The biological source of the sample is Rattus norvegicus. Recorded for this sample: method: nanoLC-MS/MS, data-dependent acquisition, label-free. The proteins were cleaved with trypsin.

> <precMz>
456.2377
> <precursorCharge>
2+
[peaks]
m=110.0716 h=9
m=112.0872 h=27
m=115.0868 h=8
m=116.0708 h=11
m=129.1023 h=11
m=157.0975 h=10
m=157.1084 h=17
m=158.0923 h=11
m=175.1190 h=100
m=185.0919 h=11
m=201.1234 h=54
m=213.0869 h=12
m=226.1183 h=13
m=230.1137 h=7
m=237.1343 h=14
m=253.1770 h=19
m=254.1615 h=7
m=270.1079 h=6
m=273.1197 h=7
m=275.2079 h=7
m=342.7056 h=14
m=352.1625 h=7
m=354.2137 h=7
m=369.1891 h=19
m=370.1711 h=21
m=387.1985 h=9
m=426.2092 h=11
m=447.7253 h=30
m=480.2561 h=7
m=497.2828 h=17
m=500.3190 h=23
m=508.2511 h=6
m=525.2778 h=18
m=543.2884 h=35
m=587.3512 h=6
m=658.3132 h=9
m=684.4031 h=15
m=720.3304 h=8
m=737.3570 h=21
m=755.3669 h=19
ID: RPDGVPDR (99%)
Modifications: none
Formula: C37H62N14O13
Monoisotopic mass: 910.4621 Da
Intensity explained: 70%
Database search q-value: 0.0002
Order taken from the database: P6-D7
Peak identities:
175.1190,y1
387.1985,y3
543.2884,y5
658.3132,y6
755.3669,y7
254.1615,b2
369.1891,b3
426.2092,b4
525.2778,b5
737.3570,b7
157.1084,y1-H2O
158.0923,y1-NH3
273.1197,y2-NH3
370.1711,y3-NH3
237.1343,b2-NH3
352.1625,b3-NH3
508.2511,b5-NH3
720.3304,b7-NH3
497.2828,a5
447.7253,precursor-NH3++
129.1023,int GV-CO
157.0975,int GV
185.0919,int PD-CO
213.0869,int PD
270.1079,int PDG
112.0872,Imm-R-NH3